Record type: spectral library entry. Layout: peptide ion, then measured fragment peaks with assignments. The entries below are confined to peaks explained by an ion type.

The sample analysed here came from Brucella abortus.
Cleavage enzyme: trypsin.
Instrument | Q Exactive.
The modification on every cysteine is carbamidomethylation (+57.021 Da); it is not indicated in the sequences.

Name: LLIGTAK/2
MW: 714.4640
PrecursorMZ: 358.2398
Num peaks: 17
129.103 21 y1-H2O
130.087 9 y1-NH3
147.113 17 y1
171.113 2 internal IG
199.181 100 a2
218.151 25 y2
227.176 26 b2
254.151 10 internal IGT-H2O
272.160 13 internal IGT
301.188 3 y3-H2O
319.200 11 y3
343.198 7 internal IGTA
376.220 46 y4
471.294 16 y5-H2O
489.304 98 y5
584.377 3 y6-H2O
602.389 42 y6
Conf.: 0.99

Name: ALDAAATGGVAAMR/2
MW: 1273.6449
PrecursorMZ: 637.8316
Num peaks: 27
143.082 3 internal AA
157.134 42 a2
159.076 4 internal TG
175.119 15 y1
185.129 24 b2
214.118 8 internal AAA
229.118 2 internal LD
258.109 26 internal DAA
300.156 52 b3
306.160 3 y2
329.146 23 internal DAAA
343.197 5 a4
353.183 3 b4-H2O
371.193 14 b4
377.196 4 y3
414.234 3 a5
442.228 12 b5
448.234 12 y4
547.303 2 y5
604.327 16 y6
661.346 64 y7
762.394 82 y8
833.433 100 y9
886.451 4 y10-H2O
904.469 60 y10
975.504 25 y11
1090.533 47 y12
Conf.: 0.99

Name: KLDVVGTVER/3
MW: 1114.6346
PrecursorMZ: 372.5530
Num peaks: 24
131.082 3 internal GT-CO
158.092 4 y1-NH3
159.078 3 internal GT
173.130 8 internal TV-CO
175.119 57 y1
201.124 10 internal TV
214.192 4 a2
229.119 14 internal LD
242.189 3 b2
272.149 20 y5-H2O++
304.162 41 y2
328.189 3 internal LDV
339.203 15 b3-H2O
340.188 12 b3-NH3
386.204 3 y3-NH3
403.231 42 y3
428.288 36 a4
438.273 5 b4-H2O
439.258 12 b4-NH3
456.283 58 b4
504.277 15 y4
543.286 100 y5-H2O
561.301 95 y5
642.359 22 y6-H2O
Conf.: 0.99